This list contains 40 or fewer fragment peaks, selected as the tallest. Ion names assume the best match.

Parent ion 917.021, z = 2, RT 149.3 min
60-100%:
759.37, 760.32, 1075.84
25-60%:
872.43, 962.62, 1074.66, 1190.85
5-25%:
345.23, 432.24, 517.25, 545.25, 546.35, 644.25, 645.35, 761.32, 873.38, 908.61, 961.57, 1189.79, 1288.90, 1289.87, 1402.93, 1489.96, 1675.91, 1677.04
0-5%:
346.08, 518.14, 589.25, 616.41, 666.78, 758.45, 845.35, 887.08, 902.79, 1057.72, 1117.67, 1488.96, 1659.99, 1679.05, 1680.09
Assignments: 589.25: y5; 961.57: y8 +PFQ; 1074.66: y9 +L; 1189.79: y10 +D; 1288.90: y11 +V; 1488.96: y13 +SL; 345.23: b1 +[TMT6plex]-D; 432.24: b2 +S; 545.25: b3 +L; 644.25: b4 +V; 759.37: b5 +D; 872.43: b6 +L; 1057.72: y9-NH3; 517.25: a3; 616.41: a4; 546.35: b3+i; 645.35: b4+i; 760.32: b5+i; 873.38: b6+i
Sequence: [TMT6plex]-DSLVDLPFQSIITR
P(correct): 0.99
Alternative assignments: none close
Formula: C80[13C]4H138N19[15N]O25 | Monoisotopic mass: 1832.0247 Da | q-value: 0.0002 | From protein: Band 7/Mec-2 family protein (PAPYR_6791, A0ABQ8UGX3) | Protein positions: 217-230 | Protein's organism: Paratrimastix pyriformis | Residues whose order the peaks leave open: P7-Q9, S10-R14

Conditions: This one is from Paratrimastix pyriformis. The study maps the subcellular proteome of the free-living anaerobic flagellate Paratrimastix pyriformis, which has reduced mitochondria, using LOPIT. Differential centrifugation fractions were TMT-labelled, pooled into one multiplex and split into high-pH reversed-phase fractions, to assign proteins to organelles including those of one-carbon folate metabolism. Conditions of this sample: material: cells; tmt channels: differential centrifugation subcellular fractions (LOPIT). Digestion: trypsin. Run on Orbitrap Fusion, fragmented with CID. Fragment tolerance: 0.5 m/z.